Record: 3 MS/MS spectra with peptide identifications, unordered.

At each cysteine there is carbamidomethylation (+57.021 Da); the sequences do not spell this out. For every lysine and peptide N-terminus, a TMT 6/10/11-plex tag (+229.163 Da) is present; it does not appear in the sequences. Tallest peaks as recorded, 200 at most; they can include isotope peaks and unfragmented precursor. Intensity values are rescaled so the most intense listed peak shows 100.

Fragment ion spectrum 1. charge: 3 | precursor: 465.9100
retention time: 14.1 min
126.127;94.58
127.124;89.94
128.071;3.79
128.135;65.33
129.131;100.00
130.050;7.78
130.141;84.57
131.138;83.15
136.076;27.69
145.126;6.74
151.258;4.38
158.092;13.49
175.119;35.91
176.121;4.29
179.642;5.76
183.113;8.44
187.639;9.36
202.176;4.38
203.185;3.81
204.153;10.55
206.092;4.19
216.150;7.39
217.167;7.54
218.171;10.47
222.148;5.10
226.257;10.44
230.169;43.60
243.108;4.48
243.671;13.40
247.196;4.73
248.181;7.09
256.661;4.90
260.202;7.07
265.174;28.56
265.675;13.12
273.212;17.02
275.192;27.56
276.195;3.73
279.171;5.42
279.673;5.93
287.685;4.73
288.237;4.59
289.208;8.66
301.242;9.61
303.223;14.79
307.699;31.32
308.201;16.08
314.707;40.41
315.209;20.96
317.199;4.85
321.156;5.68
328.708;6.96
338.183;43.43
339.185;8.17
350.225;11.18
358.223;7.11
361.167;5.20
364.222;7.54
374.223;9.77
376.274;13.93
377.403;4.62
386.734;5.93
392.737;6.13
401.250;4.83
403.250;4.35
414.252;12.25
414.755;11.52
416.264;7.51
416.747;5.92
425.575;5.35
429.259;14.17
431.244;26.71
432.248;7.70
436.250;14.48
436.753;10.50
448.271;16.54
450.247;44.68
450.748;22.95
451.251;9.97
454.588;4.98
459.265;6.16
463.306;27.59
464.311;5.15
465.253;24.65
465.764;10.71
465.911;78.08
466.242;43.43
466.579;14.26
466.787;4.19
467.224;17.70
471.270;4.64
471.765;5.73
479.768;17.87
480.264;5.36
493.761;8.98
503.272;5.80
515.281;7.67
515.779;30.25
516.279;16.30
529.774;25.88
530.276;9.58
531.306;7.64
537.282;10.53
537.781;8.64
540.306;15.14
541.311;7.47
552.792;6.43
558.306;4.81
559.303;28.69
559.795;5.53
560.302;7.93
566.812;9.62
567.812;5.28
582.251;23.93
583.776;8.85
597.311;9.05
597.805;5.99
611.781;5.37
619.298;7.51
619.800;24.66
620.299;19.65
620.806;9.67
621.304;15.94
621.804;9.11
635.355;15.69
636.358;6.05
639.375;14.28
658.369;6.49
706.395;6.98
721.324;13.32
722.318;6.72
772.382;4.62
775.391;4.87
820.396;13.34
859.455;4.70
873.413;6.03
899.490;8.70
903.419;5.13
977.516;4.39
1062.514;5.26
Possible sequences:
* SGGQVRDEYR: confident
Explained intensity: 48%; Protein match: Nuclear cap-binding protein subunit 2 (NCBP2, P52298)
Fragment assignments: 175.12 -> y1, 338.18 -> y2, 582.25 -> y4, 317.20 -> b1, 374.22 -> b2, 431.24 -> b3, 559.30 -> b4, 658.37 -> b5, 529.77 -> b8²⁺, 158.09 -> y1-NH3, 321.16 -> y2-NH3, 721.32 -> y5-NH3, 361.17 -> y5-NH3²⁺, 820.40 -> y6-NH3, 289.21 -> a1, 403.25 -> a3, 531.31 -> a4, 465.91 -> p³⁺, 243.11 -> int(GGQ), 136.08 -> imm. Y, 230.17 -> whole tag, 126.13 -> reporter, 127.12 -> reporter, 128.14 -> reporter, 129.13 -> reporter, 130.14 -> reporter, 131.14 -> reporter, 176.12 -> y1+i, 339.19 -> y2+i, 432.25 -> b3+i, 466.24 -> p³⁺+i, 466.58 -> p³⁺+2i, 530.28 -> b8²⁺+i, 560.30 -> b4+i

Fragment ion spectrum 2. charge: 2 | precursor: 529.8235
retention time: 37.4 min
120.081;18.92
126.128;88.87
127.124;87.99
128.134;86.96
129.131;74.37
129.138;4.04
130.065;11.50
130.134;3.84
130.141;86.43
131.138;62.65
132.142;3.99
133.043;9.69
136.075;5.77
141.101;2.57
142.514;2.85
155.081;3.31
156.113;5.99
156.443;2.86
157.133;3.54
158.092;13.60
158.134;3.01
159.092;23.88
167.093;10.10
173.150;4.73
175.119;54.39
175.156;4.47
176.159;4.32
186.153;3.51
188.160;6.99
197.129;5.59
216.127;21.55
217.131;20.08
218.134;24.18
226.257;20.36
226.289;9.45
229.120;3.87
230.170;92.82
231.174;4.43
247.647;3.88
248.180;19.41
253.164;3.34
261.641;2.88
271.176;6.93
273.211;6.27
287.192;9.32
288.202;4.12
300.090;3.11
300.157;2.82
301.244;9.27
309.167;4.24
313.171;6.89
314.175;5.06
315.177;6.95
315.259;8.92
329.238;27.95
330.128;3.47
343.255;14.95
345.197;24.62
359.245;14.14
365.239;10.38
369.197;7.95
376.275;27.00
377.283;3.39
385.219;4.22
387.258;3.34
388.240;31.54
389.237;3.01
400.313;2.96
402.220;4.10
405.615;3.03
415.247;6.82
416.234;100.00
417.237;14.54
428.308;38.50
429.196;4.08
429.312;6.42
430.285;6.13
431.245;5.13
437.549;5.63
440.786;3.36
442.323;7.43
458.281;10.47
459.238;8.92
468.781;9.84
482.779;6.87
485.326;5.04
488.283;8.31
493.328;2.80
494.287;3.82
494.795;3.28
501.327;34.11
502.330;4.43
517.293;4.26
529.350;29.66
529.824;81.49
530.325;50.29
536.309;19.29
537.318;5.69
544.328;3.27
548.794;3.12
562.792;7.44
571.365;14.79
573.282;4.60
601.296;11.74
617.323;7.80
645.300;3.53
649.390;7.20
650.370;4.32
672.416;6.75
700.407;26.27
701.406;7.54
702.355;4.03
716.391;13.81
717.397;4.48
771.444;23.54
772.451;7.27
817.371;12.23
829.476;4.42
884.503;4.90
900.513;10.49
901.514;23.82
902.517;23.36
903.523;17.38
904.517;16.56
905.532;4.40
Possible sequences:
* IVEEALR: probable
* IVEEAIR: unlikely
Explained intensity: 50%
Fragment assignments for the leading candidate: 175.12 -> y1, 288.20 -> y2, 359.25 -> y3, 488.28 -> y4, 617.32 -> y5, 309.17 -> y5²⁺, 716.39 -> y6, 343.26 -> b1, 442.32 -> b2, 571.37 -> b3, 700.41 -> b4, 771.44 -> b5, 158.09 -> y1-NH3, 271.18 -> y2-NH3, 300.16 -> y5-H2O²⁺, 315.26 -> a1, 672.42 -> a4, 529.82 -> p²⁺, 230.17 -> whole tag, 126.13 -> reporter, 127.12 -> reporter, 128.13 -> reporter, 129.13 -> reporter, 129.14 -> reporter, 130.13 -> reporter, 130.14 -> reporter, 131.14 -> reporter, 132.14 -> reporter+i, 231.17 -> whole tag+i, 530.33 -> p²⁺+i, 701.41 -> b4+i, 717.40 -> y6+i, 772.45 -> b5+i

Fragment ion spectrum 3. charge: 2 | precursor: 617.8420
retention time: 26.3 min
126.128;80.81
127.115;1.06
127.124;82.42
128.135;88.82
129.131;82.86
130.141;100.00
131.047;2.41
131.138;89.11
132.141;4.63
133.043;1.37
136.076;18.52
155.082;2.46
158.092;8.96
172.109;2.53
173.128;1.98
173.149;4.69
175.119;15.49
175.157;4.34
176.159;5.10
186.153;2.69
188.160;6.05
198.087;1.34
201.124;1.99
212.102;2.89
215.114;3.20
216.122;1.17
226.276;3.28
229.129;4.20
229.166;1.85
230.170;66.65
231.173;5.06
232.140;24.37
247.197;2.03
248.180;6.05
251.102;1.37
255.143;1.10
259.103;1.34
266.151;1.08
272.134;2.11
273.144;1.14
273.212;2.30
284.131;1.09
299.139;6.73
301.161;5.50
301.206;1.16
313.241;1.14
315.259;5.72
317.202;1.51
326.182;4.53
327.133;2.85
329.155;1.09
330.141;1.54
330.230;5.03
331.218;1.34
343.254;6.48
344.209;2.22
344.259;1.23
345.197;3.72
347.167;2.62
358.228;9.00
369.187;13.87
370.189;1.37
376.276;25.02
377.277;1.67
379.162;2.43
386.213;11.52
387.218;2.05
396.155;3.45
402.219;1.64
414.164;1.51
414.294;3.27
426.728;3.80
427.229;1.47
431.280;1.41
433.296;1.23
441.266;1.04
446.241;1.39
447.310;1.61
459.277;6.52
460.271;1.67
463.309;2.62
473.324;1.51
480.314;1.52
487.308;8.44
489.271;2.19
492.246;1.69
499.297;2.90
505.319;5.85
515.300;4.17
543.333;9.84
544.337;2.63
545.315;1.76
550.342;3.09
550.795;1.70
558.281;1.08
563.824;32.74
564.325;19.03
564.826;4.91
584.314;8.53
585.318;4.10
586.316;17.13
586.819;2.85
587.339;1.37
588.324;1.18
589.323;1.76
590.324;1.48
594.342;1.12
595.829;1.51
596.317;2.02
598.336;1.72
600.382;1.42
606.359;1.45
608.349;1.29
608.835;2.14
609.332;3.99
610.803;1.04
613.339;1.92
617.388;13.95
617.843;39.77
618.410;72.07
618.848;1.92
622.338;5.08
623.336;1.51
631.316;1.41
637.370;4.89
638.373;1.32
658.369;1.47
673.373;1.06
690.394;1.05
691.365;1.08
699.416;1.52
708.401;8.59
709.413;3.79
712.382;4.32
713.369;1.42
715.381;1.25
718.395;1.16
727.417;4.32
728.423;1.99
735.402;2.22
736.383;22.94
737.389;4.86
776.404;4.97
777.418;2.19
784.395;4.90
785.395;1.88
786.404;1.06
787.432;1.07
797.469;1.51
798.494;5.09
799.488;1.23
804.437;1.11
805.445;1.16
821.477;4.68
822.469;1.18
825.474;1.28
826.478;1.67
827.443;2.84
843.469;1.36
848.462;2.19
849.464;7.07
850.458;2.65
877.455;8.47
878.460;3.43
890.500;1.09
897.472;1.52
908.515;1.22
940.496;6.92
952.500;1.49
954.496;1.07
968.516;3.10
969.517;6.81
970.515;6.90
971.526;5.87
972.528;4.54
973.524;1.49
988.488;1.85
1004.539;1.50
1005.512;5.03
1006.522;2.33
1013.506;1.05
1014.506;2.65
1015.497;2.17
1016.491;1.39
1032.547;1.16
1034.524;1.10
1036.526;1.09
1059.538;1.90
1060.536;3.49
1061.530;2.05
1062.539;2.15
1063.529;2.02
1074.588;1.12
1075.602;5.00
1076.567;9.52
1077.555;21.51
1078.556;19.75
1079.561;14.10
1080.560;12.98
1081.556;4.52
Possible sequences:
* QTYNIPGGR: confident
Explained intensity: 57%; Protein match: 3'-5' exoribonuclease HELZ2 (HELZ2, Q9BYK8)
Fragment assignments: 175.12 -> y1, 232.14 -> y2, 386.21 -> y4, 499.30 -> y5, 613.34 -> y6, 776.40 -> y7, 877.46 -> y8, 358.23 -> b1, 459.28 -> b2, 622.34 -> b3, 736.38 -> b4, 849.46 -> b5, 158.09 -> y1-NH3, 215.11 -> y2-NH3, 272.13 -> y3-NH3, 369.19 -> y4-NH3, 596.32 -> y6-NH3, 441.27 -> b2-H2O, 330.23 -> a1, 431.28 -> a2, 594.34 -> a3, 608.84 -> p-H2O²⁺, 609.33 -> p-NH3²⁺, 617.84 -> p²⁺, 212.10 -> int(PGG), 379.16 -> int(TYN), 492.25 -> int(TYNI), 136.08 -> imm. Y, 230.17 -> whole tag, 126.13 -> reporter, 127.12 -> reporter, 128.14 -> reporter, 129.13 -> reporter, 130.14 -> reporter, 131.14 -> reporter, 132.14 -> reporter+i, 231.17 -> whole tag+i, 370.19 -> y4-NH3+i, 387.22 -> y4+i, 623.34 -> b3+i, 737.39 -> b4+i, 878.46 -> y8+i

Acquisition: Organism(s): Homo sapiens. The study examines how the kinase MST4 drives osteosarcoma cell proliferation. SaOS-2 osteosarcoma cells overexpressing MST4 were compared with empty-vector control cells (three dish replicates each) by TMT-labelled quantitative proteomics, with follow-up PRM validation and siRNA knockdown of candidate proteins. Digestion: trypsin. The instrument in this experiment was Orbitrap Fusion; ions were fragmented by HCD.